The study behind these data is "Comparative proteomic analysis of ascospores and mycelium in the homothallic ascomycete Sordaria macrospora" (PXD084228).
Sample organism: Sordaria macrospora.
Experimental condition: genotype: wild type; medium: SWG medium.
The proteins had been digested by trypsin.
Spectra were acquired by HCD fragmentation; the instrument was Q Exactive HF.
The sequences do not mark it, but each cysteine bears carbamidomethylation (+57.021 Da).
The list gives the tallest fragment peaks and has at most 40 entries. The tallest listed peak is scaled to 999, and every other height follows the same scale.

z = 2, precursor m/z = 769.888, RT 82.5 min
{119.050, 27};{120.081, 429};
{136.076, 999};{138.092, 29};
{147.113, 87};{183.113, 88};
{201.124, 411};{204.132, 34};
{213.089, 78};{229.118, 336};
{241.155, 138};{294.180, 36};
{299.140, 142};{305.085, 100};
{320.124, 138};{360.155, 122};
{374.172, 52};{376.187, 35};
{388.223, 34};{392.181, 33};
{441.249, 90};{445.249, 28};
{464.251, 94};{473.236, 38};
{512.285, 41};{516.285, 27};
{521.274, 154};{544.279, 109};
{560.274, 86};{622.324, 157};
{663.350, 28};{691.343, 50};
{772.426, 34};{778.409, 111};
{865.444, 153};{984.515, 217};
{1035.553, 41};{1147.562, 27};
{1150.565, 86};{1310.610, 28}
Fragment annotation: {"y1 +K": 147.113, "y2 +F": 294.180, "y3 +F": 441.249, "y4 +A": 512.285, "y6 +FL": 772.426, "y8 +PD": 984.515, "b2 +EV": 229.118, "b3 +Y": 392.181, "b3-18": 374.172, "a2": 201.124, "internal PD": 213.089, "internal PDF": 360.155, "internal DFL": 376.187, "internal PDFL": 473.236, "internal PDFLA": 544.279, "internal PDFLAF": 691.343, "imm F": 120.081, "imm Y": 136.076}
Interpretation: EVYYPDFLAFFK
Conf.: 0.90
Runners-up: n/a
Mods: none | Bond coverage: 8 of 11 | Organism: Sordaria macrospora | Neutral mass: 1537.761 Da | Residues the ladder does not order: E1-V2, P5-D6, F7-L8